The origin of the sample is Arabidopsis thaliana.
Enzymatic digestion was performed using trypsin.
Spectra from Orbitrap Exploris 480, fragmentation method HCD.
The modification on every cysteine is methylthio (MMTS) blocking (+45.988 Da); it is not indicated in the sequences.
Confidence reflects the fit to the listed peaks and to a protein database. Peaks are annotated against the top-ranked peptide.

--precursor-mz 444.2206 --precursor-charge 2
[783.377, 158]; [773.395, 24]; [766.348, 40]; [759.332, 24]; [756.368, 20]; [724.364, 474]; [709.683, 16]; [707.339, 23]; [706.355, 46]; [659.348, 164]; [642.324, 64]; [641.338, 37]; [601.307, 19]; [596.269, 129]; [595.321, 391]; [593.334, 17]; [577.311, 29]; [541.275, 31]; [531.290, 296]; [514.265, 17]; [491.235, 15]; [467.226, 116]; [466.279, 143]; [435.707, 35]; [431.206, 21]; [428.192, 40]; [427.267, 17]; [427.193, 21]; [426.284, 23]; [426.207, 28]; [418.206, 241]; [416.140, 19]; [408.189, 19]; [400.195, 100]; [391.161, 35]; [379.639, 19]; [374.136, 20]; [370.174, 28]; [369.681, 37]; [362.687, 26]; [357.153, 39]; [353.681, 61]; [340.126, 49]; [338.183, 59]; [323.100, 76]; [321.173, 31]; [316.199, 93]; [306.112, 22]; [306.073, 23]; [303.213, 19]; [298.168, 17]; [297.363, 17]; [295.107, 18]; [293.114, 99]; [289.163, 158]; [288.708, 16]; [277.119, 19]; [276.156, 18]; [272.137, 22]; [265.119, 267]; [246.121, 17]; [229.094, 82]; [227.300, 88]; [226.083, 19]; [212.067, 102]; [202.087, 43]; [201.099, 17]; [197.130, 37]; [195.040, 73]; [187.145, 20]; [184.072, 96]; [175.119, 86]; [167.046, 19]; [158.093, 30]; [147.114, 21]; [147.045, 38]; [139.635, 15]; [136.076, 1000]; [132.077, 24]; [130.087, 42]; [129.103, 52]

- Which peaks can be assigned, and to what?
  m/z 175.119: y1
m/z 289.163: y2
m/z 418.206: y3
m/z 531.290: y4
m/z 659.348: y5
m/z 773.395: y6
m/z 229.094: b2
m/z 357.153: b3
m/z 158.093: y1-NH3
m/z 272.137: y2-NH3
m/z 400.195: y3-H2O
m/z 514.265: y4-NH3
m/z 641.338: y5-H2O
m/z 642.324: y5-NH3
m/z 321.173: y5-H2O++
m/z 756.368: y6-NH3
m/z 212.067: b2-NH3
m/z 340.126: b3-NH3
m/z 201.099: a2
m/z 435.707: prec-NH3++

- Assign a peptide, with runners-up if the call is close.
  NNQIENR (prob. 99%)

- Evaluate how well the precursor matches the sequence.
  The m/z calculates to 444.2201, so the error is +1.1 ppm.

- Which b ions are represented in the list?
  b2 and b3.

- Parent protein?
  Uncharacterized protein At5g03900, chloroplastic (At5g03900, Q8GW20), residues 449 to 455; number of other genes with the same peptide: 3.